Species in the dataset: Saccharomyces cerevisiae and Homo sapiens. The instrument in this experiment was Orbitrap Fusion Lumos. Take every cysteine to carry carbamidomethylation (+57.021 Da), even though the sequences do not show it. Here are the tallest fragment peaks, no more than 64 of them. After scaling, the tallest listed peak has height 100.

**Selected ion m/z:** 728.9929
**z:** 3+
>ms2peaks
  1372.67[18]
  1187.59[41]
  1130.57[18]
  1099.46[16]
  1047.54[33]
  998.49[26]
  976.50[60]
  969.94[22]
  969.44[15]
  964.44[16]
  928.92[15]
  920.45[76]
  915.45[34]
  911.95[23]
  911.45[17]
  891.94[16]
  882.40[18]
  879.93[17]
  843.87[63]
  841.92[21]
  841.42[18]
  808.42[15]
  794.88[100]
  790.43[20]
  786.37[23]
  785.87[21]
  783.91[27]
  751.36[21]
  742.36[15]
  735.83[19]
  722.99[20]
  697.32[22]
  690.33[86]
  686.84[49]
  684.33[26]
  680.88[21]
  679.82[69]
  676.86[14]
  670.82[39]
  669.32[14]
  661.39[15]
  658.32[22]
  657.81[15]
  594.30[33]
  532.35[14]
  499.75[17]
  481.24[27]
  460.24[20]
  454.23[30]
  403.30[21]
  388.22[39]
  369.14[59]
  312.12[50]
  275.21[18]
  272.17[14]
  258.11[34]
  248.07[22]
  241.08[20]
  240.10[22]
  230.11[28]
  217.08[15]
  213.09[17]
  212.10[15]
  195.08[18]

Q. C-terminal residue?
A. K, lysine.

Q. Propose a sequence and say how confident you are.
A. QEAGISEGQGT[Phospho]AGEEEEKKK (99%)

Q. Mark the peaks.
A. 217.08 internal-SE, 230.11 a2, 240.10 b2-H2O, 241.08 b2-NH3, 258.11 b2, 275.21 y2, 312.12 b3-NH3, 369.14 b4-NH3, 403.30 y3, 460.24 y7^2, 481.24 b5-H2O, 532.35 y4, 594.30 y11-H3PO4^2, 661.39 y5, 686.84 y13-H3PO4^2, 697.32 b7-H2O, 722.99 prec-H2O^3, 735.83 y13^2, 751.36 y14-H3PO4^2, 790.43 y6, 794.88 y15-H3PO4^2, 843.87 y15^2, 879.93 y17-H3PO4^2, 882.40 b9-H2O, 915.45 y18-H3PO4^2, 928.92 y17^2, 964.44 y18^2, 976.50 y8, 1047.54 y9, 1130.57 y10-H3PO4, 1187.59 y11-H3PO4, 1372.67 y13-H3PO4

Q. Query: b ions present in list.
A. b2.

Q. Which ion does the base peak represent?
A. You are looking at y15-H3PO4^2 at m/z 794.88, which corresponds to the last 15 residues (SEGQGTAGEEEEKKK), charge 2+ after loss of phosphoric acid.

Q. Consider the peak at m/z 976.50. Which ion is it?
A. Peak m/z 976.50 -> y8: the last 8 residues (GEEEEKKK), charge 1+.